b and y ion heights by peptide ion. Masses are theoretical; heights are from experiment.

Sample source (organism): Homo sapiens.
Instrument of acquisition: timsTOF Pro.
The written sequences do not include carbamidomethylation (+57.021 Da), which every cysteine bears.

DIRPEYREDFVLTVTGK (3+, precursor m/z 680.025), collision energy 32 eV
305.1819	100	y3
385.2194	43	b3
404.2504	51	y4
465.7432	43	b7++
482.2722	40	b4
505.2980	35	y5
530.2645	38	b8++
587.7780	71	b9++
611.3148	45	b5
618.3821	32	y6
661.3122	33	b10++
710.8464	48	b11++
714.3801	41	y12++
717.4505	25	y7
767.3884	77	b12++
774.3781	31	b6
778.9014	29	y13++
817.9123	43	b13++
827.4278	39	y14++
864.5189	35	y8
867.4465	66	b14++
905.4783	48	y15++
917.9703	43	b15++
946.4811	32	b16++

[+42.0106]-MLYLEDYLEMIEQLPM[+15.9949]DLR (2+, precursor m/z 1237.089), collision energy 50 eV
287.1424	29	b2
403.2299	22	y3
450.2057	34	b3
563.2898	31	b4
647.3181	100	y5
692.3324	19	b5
760.4022	28	y6
807.3593	52	b6
888.4608	33	y7
970.4227	7	b7
1017.5034	23	y8
1083.5067	11	b8
1130.5874	4	y9
1212.5493	13	b9
1261.6279	13	y10
1390.6705	12	y11
1456.6738	18	b11

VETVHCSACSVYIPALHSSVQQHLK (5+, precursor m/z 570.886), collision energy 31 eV
229.1183	33	b2
260.1969	73	y2
397.2558	50	y3
407.1816	69	b7++
420.2403	83	y7++
429.2344	50	b4
463.7563	58	y8++
522.7155	85	b9++
525.3143	61	y4
532.2858	86	y9++
653.3729	54	y5
672.8727	75	y12++
729.4148	39	y13++
752.4413	36	y6
810.9465	90	y14++
813.3560	37	b7
839.4734	53	y7
884.3931	100	b8
894.4264	30	b16++
903.9967	80	y16++
926.5054	80	y8
1063.5643	51	y9
1131.4558	17	b10
1176.6484	29	y10

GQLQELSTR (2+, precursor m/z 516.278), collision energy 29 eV
276.1666	46	y2
299.1714	48	b3
363.1987	63	y3
427.2299	25	b4
476.2827	41	y4
556.2726	49	b5
605.3253	56	y5
733.3839	100	y6
756.3887	83	b7
846.4680	85	y7

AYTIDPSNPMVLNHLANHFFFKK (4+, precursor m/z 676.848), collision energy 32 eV
235.1077	79	b2
275.2078	67	y2
336.1554	52	b3
422.2762	71	y3
449.2395	37	b4
569.3446	18	y4
576.3217	65	y9++
661.3192	100	b6
716.4130	66	y5
758.4146	81	y12++
777.3745	52	b14++
862.3941	67	b8
873.4691	86	y14++
921.9954	56	y15++
967.5148	34	y7
979.0169	56	y16++
1022.5329	38	y17++
1038.5520	19	y8
1071.0593	60	y18++
1128.5728	42	y19++
1151.6360	19	y9

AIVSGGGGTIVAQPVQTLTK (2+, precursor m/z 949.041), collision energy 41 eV
248.1605	72	y2
361.2445	17	y3
371.2289	59	b4
428.2504	60	b5
462.2922	81	y4
485.2718	68	b6
542.2933	52	b7
590.3508	54	y5
599.3148	61	b8
700.3624	100	b9
786.4720	67	y7
813.4465	66	b10
912.5149	76	b11
914.5306	41	y8
985.5677	52	y9
1084.6361	59	y10
1111.6106	8	b13
1197.7201	11	y11
1307.7318	38	b15
1355.7893	45	y13
1469.8323	37	y15
1526.8536	61	y16